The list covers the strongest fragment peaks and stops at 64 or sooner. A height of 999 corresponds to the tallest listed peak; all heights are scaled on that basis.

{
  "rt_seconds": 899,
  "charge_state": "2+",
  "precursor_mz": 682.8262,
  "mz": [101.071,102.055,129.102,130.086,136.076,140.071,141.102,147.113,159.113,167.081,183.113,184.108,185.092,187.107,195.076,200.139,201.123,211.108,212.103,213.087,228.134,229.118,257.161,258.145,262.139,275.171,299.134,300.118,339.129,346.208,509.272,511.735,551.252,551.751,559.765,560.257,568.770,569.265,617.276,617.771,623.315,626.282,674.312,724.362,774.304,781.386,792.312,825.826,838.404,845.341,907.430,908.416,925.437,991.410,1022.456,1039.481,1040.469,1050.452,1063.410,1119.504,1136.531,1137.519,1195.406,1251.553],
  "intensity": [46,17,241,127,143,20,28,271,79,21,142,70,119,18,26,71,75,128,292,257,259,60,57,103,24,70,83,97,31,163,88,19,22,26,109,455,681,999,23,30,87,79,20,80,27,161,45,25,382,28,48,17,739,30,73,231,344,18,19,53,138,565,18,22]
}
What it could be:
* INPN[Deamidated]SGGTNYAQK (0.95)
* IN[Deamidated]PNSGGTNYAQK (0.05)
These differ only in where the modification sits.
Modified residues: deamidation on N4; Formula: C57H89N17O22; Monoisotopic mass: 1363.6368 Da; Intensity explained: 77%; Cleavages seen: 12 of 12; Protein's organism: Homo sapiens; Observed mass: 1363.638 Da; Residues the ladder does not order: none
Fragment annotation (first sequence): y11++ at 569.265 | y9 at 925.437 | y11 at 1137.519 | y11-H2O++ at 560.257 | y8 at 838.404 | y10 at 1040.469 | internal-NP at 212.103 | y1 at 147.113 | b2 at 228.134 | internal-PN[Deamidated] at 213.087 | y1-H2O at 129.102 | y3 at 346.208 | y7 at 781.386 | imm Y at 136.076 | b2-NH3 at 211.108 | y1-NH3 at 130.086 | internal-PN[Deamidated]-CO at 185.092 | y2-NH3 at 258.145 | internal-PN[Deamidated]S at 300.118 | y4 at 509.272 | y5 at 623.315 | y6 at 724.362 | y12++ at 626.282 | y10-H2O at 1022.456 | a2 at 200.139 | internal-NP-CO at 184.108 | y2 at 275.171 | y2-H2O at 257.161 | y11-H2O at 1119.504 | y9-H2O at 907.430 | imm Q at 101.071 | y12-NH3++ at 617.771 | y12-H2O++ at 617.276 | y12 at 1251.553 | prec-NH3++ at 674.312 | y10-H2O++ at 511.735 | y9-NH3 at 908.416

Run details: Species of origin: Homo sapiens. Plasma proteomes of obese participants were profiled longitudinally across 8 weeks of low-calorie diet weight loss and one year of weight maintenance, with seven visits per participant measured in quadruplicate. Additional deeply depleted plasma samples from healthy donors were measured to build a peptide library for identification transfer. Peptide fragmentation: HCD.